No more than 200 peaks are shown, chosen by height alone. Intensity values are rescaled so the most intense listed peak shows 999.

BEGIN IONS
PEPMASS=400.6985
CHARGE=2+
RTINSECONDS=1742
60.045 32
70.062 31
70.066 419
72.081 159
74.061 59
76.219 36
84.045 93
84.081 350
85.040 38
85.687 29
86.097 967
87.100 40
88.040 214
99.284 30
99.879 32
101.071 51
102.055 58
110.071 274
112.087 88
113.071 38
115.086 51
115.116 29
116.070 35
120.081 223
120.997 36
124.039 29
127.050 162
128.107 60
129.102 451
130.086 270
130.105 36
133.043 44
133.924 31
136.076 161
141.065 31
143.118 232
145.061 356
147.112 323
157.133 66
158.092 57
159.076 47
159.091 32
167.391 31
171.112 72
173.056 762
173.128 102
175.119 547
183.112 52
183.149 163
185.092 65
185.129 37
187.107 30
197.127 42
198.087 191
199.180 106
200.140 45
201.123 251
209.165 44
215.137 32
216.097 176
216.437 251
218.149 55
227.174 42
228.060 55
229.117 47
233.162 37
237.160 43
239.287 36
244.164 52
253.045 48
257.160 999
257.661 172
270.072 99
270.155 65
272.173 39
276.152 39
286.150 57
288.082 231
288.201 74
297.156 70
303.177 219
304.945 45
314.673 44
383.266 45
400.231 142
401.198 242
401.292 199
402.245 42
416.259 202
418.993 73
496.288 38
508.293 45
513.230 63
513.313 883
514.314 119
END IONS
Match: DGDPLQR - 0.90
Modified residues: none; Precursor error: +0.0 ppm; Explained intensity: 49%; Backbone bonds with an ion: 5 of 6; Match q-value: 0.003; From protein: AP-1 complex subunit gamma-like 2 (Ap1g2, O88512); Residues: 41-47; Protein's organism: Mus musculus; Measured neutral mass: 799.382 Da; Residues whose order the peaks leave open: D1-G2
Peak labels: 70.066 imm P | 84.045 imm Q-NH3 | 86.097 imm L/I | 87.100 imm L/I isotope | 88.040 a1 | 101.071 imm Q | 112.087 imm R-NH3 | 145.061 a2 | 158.092 y1-NH3 | 173.056 b2 | 175.119 y1 | 257.160 y4++ | 257.661 y4++ isotope | 270.072 b3-H2O | 286.150 y2-NH3 | 288.082 b3 | 303.177 y2 | 314.673 y5++ | 416.259 y3 | 496.288 y4-NH3 | 513.313 y4 | 514.314 y4 isotope

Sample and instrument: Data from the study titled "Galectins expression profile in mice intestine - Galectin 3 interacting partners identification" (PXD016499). The sample was taken from Mus musculus. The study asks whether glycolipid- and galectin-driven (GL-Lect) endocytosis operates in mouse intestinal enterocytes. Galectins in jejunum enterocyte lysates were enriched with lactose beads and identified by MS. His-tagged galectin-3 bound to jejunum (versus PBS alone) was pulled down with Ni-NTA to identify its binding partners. Sample conditions: strain: C57BL/6; material: jejunum enterocytes. Enzyme used for proteolysis: trypsin. The fragments were produced by HCD.